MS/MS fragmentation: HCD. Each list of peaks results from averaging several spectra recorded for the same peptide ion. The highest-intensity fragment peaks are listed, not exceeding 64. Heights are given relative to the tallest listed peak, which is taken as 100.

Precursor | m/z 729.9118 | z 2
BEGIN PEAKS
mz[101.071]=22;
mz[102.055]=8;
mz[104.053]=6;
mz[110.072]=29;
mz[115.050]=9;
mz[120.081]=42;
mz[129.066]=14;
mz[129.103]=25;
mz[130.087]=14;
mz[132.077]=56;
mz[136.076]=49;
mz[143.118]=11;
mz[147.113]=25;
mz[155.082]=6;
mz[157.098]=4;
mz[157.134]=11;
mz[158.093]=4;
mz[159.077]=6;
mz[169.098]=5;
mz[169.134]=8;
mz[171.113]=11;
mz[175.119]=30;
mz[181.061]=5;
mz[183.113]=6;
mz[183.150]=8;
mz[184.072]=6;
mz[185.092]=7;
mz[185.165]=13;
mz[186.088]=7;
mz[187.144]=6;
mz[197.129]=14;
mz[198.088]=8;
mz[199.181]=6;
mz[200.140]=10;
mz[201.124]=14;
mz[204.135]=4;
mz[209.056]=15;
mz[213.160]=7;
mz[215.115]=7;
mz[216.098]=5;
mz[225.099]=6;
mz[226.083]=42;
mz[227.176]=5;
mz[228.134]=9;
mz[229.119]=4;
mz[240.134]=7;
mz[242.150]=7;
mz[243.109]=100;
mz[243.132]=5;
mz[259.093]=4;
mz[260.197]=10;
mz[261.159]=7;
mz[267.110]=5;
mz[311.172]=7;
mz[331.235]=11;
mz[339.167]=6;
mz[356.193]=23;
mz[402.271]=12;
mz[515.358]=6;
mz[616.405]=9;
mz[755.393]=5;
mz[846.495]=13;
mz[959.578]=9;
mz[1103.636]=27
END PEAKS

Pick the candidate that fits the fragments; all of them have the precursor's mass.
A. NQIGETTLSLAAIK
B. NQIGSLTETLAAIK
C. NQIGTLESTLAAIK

The answer is NQIGSLTETLAAIK, option B.

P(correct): 0.99
Labelled peaks: 101.071 imm(Q); 102.055 imm(E); 129.103 y1-18; 130.087 y1-17; 147.113 y1; 215.115 a2; 225.099 b2-18; 226.083 b2-17; 243.109 b2; 260.197 y2; 331.235 y3; 339.167 b3-17; 356.193 b3; 402.271 y4; 515.358 y5; 616.405 y6; 846.495 y8; 959.578 y9; 1103.636 y11